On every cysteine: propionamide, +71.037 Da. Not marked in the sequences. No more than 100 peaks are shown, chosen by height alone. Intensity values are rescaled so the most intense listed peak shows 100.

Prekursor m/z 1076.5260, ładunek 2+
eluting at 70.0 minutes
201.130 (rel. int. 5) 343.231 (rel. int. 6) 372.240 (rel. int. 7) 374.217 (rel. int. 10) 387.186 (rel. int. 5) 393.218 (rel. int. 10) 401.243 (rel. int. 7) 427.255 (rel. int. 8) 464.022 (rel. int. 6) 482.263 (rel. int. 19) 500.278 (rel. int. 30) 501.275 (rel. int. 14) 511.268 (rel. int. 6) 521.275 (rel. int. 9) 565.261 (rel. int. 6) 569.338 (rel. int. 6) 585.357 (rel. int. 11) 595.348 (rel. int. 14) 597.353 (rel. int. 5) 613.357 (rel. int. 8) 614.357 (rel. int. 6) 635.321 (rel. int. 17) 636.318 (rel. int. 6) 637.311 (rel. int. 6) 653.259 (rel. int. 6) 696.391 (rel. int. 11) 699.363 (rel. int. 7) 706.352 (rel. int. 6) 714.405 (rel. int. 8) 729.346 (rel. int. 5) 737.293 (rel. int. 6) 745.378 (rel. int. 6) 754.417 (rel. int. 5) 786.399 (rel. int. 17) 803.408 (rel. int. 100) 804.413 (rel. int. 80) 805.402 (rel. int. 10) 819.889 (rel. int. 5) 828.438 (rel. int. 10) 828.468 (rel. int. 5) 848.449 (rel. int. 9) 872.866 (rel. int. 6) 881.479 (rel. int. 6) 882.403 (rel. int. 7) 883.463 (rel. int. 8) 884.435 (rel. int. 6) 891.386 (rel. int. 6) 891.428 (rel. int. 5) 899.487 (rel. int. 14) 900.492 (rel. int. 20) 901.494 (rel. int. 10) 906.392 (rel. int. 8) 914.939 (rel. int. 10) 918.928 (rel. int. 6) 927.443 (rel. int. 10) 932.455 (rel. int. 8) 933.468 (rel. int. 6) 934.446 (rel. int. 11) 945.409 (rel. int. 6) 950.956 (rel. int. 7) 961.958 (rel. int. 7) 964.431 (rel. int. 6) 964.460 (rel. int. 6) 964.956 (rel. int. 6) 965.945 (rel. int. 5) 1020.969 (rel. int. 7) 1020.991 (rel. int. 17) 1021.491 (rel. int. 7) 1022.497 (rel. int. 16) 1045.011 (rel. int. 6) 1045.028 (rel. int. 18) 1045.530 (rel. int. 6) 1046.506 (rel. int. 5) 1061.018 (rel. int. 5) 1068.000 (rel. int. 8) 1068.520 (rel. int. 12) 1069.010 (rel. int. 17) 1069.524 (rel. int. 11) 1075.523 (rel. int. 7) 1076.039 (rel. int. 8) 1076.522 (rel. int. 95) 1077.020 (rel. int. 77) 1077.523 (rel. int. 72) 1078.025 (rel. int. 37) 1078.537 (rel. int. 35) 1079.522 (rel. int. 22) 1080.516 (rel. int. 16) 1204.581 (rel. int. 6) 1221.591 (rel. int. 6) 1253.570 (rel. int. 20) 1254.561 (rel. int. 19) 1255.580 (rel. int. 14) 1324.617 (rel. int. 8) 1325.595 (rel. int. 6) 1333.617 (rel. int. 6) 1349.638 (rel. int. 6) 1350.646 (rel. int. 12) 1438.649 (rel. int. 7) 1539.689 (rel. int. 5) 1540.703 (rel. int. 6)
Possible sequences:
  LSVAEITNACFEPANQM[Oxidation]VK - secure, 99%
Molecular formula: C92H150N24O31S2
Mass error: +1.6 ppm
Matched intensity: 56%
Backbone bonds with an ion: 13 of 18
Order not fixed by the main ion series: L1-A4, M17-K19
Fragment annotation:
internal SVAE	387.19
y3	393.22
b5-H2O	482.26
b5	500.28
y4	521.28
b6-H2O	595.35
b6	613.36
b6 isotope	614.36
y5	635.32
b7-H2O	696.39
y6	706.35
b7	714.41
y7	803.41
y7 isotope	804.41
b8	828.44
b9-H2O	881.48
y15-H2O++	882.40
y15++	891.43
b9	899.49
y8	932.46
prec-NH3++	1068.00
prec++	1076.52
prec++ isotope	1077.02
prec++ 2nd isotope	1077.52
prec++ 3rd isotope	1078.03
y9	1079.52
y9 isotope	1080.52
y10	1253.57
y11	1324.62
b12	1349.64
y12	1438.65
y13	1539.69
y13 isotope	1540.70

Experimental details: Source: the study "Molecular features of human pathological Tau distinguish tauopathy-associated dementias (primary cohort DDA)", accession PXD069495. The sample material stems from Homo sapiens. Protein digestion was performed with trypsin. Instrument = timsTOF Pro.